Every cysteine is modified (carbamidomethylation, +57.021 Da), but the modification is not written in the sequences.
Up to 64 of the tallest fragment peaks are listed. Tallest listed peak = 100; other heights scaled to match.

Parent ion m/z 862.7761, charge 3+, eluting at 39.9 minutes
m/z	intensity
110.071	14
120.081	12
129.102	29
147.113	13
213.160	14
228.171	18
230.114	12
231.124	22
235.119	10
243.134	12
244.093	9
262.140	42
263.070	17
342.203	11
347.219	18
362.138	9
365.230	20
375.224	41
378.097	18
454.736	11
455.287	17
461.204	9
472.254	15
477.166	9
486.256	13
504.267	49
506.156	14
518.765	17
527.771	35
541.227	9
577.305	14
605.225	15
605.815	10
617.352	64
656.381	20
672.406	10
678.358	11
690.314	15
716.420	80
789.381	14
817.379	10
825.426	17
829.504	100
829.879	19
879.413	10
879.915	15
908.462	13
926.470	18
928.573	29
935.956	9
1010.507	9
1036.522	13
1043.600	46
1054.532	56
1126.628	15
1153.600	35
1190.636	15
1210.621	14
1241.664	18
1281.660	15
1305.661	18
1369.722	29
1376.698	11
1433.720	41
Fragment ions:
y1	147.11
y2	262.14
y3	375.22
y4	504.27
y5	617.35
y6	716.42
y7	829.50
y8	928.57
y9	1043.60
y10	1190.64
y11	1305.66
y12	1376.70
y13	1433.72
b2	228.17
b3	365.23
b6	678.36
b7	825.43
b8	926.47
b9	1054.53
b9(2+)	527.77
b10	1153.60
b10(2+)	577.31
b11	1210.62
b11(2+)	605.82
b12	1281.66
b15(2+)	829.88
b16(2+)	879.41
b17(2+)	935.96
y1-H2O	129.10
y4-H2O	486.26
y11-CH4SO	1241.66
y13-CH4SO	1369.72
y18-H2O(2+)	1010.51
b3-H2O	347.22
b8-H2O	908.46
b8-H2O(2+)	454.74
b9-H2O	1036.52
b9-H2O(2+)	518.77
int VI	213.16
int TQ	230.11
int HP	235.12
int LE	243.13
int GAD	244.09
int DM(+15.99)	263.07
int VLE	342.20
int M(+15.99)DV	362.14
int DM(+15.99)D	378.10
int IVLE	455.29
int PSEF	461.20
int DM(+15.99)DV	477.17
int PSEFTQ	690.31
Imm-H	110.07
Imm-F	120.08
b16(2+) iso1	879.92
Putative peptide: VKHPSEFTQVGADM(+15.99)DVIVLEIDK
ID confidence: 99%
Could also be: nothing close
Modified residues: oxidation on M14
Theoretical neutral mass: 2585.3047 Da
Precursor mass error: +0.7 ppm
Bonds covered: 19 of 22
Precursor neutral mass: 2585.306 Da

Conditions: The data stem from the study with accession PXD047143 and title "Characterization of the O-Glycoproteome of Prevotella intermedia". Sample organism: Prevotella intermedia ATCC 25611 = DSM 20706. Recorded for this sample: strain: ATCC 25611. Protease used: trypsin. Instrument and fragmentation method: Orbitrap Fusion Lumos, HCD.